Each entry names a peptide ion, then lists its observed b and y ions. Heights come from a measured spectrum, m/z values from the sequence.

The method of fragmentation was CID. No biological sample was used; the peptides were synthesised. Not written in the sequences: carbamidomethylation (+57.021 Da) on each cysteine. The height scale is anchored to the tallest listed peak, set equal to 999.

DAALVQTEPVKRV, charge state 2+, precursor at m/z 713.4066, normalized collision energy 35
(258.108, 190) [b3] (274.187, 60) [y2] (371.193, 220) [b4] (402.282, 70) [y3] (470.261, 250) [b5] (478.780, 80) [y8^2] (501.351, 40) [y4] (528.314, 220) [y9^2]
(576.817, 40) [b11^2] (584.856, 280) [y10^2] (598.320, 909) [b6] (620.375, 180) [y11^2] (654.867, 579) [b12^2] (655.893, 999) [y12^2] (699.367, 40) [b7] (727.446, 220) [y6]
(828.410, 569) [b8] (925.463, 10) [b9] (956.552, 819) [y8] (1024.531, 20) [b10] (1055.621, 420) [y9] (1152.626, 20) [b11] (1168.705, 40) [y10]

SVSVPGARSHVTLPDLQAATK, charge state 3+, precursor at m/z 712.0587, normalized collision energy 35
(274.140, 20) [b3] (373.208, 10) [b4] (422.232, 20) [y8^2] (489.759, 30) [b10^2] (539.294, 90) [b11^2] (589.817, 60) [b12^2] (631.377, 40) [y6] (646.359, 140) [b13^2]
(647.362, 40) [y12^2] (690.878, 20) [y13^2] (694.886, 80) [b14^2] (752.399, 20) [b15^2] (804.447, 30) [y15^2] (808.941, 10) [b16^2] (832.958, 20) [y16^2] (843.457, 190) [y8]
(872.971, 40) [b17^2] (881.484, 999) [y17^2] (931.018, 50) [y18^2] (956.541, 30) [y9] (974.534, 310) [y19^2] (978.512, 10) [b10] (994.532, 10) [b20^2] (1057.589, 70) [y10]

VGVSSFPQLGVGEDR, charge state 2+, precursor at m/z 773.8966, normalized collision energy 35
(256.166, 30) [b3] (290.146, 30) [y2] (343.198, 10) [b4] (373.196, 30) [y7^2] (419.188, 20) [y3] (430.230, 10) [b5] (476.210, 180) [y4] (485.751, 70) [y9^2]
(559.285, 170) [y10^2] (575.278, 50) [y5] (577.298, 130) [b6] (602.801, 10) [y11^2] (632.300, 260) [y6] (646.318, 80) [y12^2] (674.351, 40) [b7] (695.852, 70) [y13^2]
(724.362, 30) [y14^2] (745.384, 170) [y7] (802.409, 50) [b8] (873.442, 80) [y8] (915.493, 80) [b9] (970.495, 999) [y9] (972.515, 30) [b10] (1071.583, 90) [b11]
(1117.564, 180) [y10] (1128.605, 20) [b12] (1204.596, 90) [y11] (1257.647, 20) [b13] (1291.628, 80) [y12] (1372.674, 40) [b14]

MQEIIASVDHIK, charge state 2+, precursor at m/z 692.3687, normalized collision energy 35
(260.106, 250) [b2] (389.149, 360) [b3] (397.256, 120) [y3] (441.756, 20) [y8^2] (498.298, 10) [y9^2] (502.233, 370) [b4] (512.283, 210) [y4] (562.774, 120) [b10^2]
(611.351, 180) [y5] (615.317, 190) [b5] (619.316, 50) [b11^2] (626.848, 100) [y11^2] (686.354, 20) [b6] (698.383, 180) [y6] (769.420, 989) [y7] (773.386, 40) [b7]
(872.455, 40) [b8] (882.504, 999) [y8] (987.482, 30) [b9] (995.588, 400) [y9] (1124.541, 659) [b10] (1237.625, 150) [b11] (1252.690, 20) [y11]